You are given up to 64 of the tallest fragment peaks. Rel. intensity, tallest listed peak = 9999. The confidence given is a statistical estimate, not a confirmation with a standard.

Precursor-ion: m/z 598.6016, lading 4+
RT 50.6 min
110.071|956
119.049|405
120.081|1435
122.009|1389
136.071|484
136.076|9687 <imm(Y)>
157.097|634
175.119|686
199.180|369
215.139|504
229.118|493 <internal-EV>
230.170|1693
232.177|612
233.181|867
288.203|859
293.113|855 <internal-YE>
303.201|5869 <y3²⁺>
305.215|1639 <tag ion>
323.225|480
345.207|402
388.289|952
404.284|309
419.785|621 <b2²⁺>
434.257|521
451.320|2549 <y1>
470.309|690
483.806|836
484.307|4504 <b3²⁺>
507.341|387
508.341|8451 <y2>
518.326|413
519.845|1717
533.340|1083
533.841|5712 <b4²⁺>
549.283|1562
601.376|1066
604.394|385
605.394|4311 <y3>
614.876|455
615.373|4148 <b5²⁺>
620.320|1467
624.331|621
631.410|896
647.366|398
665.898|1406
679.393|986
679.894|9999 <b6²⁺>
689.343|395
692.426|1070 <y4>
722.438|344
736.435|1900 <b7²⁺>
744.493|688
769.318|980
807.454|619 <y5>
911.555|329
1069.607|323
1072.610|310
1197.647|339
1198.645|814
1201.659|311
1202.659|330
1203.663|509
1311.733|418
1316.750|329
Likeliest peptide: (+304.21)-TK(+304.21)EVYELLDSPGK(+304.21) (confident)
Modifications: a TMTpro tag on the N-terminus, a TMTpro tag on K2 and a TMTpro tag on K13
Molecular formula: C90[13C]21H182N18[15N]6O32
Error: -4.4 ppm
Backbone bonds with an ion: 11 of 12
Protein match: Bifunctional phosphoribosylaminoimidazole carboxylase/phosphoribosylaminoimidazole succinocarboxamide synthetase (PAICS, P22234)

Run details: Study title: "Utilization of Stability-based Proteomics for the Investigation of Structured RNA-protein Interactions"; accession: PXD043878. This one is from Homo sapiens. Recorded for this sample: strain: LNCaP; material: nuclear lysate. Proteins were cut into peptides with trypsin. Instrument and fragmentation method: Orbitrap Exploris 480, HCD.